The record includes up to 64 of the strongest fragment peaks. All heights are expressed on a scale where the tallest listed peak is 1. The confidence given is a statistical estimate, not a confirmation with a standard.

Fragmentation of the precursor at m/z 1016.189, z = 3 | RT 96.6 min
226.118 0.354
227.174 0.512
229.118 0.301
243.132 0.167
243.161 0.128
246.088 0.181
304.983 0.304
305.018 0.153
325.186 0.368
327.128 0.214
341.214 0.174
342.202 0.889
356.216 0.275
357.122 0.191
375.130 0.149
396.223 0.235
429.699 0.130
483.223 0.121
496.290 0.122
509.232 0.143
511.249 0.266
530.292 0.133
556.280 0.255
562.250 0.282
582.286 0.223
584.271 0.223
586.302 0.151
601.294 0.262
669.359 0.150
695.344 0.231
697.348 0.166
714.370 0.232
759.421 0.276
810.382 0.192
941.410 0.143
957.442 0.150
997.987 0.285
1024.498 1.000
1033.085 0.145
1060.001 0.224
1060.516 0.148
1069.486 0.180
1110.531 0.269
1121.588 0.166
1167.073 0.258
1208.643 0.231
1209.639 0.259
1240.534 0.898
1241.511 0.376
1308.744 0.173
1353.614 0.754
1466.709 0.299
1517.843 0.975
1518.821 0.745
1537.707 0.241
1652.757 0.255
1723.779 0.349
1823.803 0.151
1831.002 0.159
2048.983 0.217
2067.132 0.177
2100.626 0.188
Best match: LLEMNLLTAPQVADAILGNQMFTHYDK [near certain, 99%]
Elemental formula: C136H216N34O41S2; Calculated mass: 3045.5304 Da; Intensity explained: 49%; Neutral mass: 3045.545 Da
Ions assigned: 562.250 (y4); 810.382 (y6); 941.410 (y7); 1069.486 (y8); 1240.534 (y10); 1353.614 (y11); 1466.709 (y12); 1537.707 (y13); 1652.757 (y14); 1723.779 (y15); 1024.498 (y18++); 1060.001 (y19++); 1110.531 (y20++); 1167.073 (y21++); 227.174 (b2); 356.216 (b3); 601.294 (b5); 714.370 (b6); 584.271 (b5-NH3); 697.348 (b6-NH3); 325.186 (int PQV); 341.214 (int NLL); 357.122 (int EMN-H2O); 375.130 (int EMN); 396.223 (int APQV); 511.249 (int PQVAD); 582.286 (int PQVADA)

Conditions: Enzyme: trypsin. The mass spectrometer used was Q Exactive HF-X, with HCD as the fragmentation method.